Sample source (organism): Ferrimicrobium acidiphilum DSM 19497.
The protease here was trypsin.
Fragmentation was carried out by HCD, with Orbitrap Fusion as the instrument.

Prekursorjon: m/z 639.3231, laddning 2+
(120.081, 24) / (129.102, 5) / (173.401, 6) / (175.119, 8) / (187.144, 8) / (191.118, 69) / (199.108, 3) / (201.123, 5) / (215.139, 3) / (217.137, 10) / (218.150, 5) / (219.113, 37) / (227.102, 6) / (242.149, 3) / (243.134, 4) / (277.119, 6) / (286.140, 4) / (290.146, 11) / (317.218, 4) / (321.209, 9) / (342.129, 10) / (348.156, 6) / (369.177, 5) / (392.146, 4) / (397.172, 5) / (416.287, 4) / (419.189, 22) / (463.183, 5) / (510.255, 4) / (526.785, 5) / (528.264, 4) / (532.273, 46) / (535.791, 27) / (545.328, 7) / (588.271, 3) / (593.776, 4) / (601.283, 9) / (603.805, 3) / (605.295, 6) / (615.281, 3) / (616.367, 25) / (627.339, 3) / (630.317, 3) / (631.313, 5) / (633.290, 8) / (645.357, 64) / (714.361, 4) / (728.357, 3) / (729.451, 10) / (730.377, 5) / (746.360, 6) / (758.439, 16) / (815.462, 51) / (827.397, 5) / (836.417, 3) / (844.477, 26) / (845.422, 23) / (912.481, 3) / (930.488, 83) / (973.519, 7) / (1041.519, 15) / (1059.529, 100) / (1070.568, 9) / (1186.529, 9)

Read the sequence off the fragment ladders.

The precursor ion (m/z 639.3231, charge 2+) has a neutral mass of 1276.632 Da.

y series | from C-terminus | start H2O + H+ (19.018):
y1 175.119: +156.101 = R
y2 290.146: +115.027 = D
y3 419.189: +129.043 = E
y4 532.273: +113.084 = L/I
y5 645.357: +113.084 = L/I
y6 758.439: +113.082 = L/I
y7 815.462: +57.023 = G
y8 930.488: +115.026 = D
y9 1059.529: +129.041 = E
From the last y ion to the whole peptide (MH+): 218.11 = a gap (could be A + F, in either order)

Reading from the N-terminal end, the b series starts at a proton (1.007):
b2 219.113: +218.106 = a gap (could be A + F, in either order)
b3 348.156: +129.043 = E
b4 463.183: +115.027 = D
b6 633.290: +170.107 = a gap (could be A + V, or G + L/I, in either order)

Result: <gap 218.106>EDGLLLEDR, incomplete where a mass is shown. Each L may be isoleucine.

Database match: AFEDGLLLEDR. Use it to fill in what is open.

AF accounts for the 218.106 gap (calc. 218.106).
Whole peptide: calculated 1276.630 Da, measured 1276.632.

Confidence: near certain, 99%
Fragment matches: 120.081 immonium F | 175.119 y1 | 191.118 a2 | 215.139 internal-LE-CO | 219.113 b2 | 243.134 internal-LE | 277.119 internal-FE | 286.140 internal-DGL | 290.146 y2 | 348.156 b3 | 392.146 internal-FED | 419.189 y3 | 463.183 b4 | 532.273 y4 | 603.805 y10^2+ | 605.295 a6 | 615.281 b6-H2O | 630.317 p-H2O^2+ | 633.290 b6 | 645.357 y5 | 728.357 b7-H2O | 758.439 y6 | 815.462 y7 | 912.481 y8-H2O | 930.488 y8 | 1041.519 y9-H2O | 1059.529 y9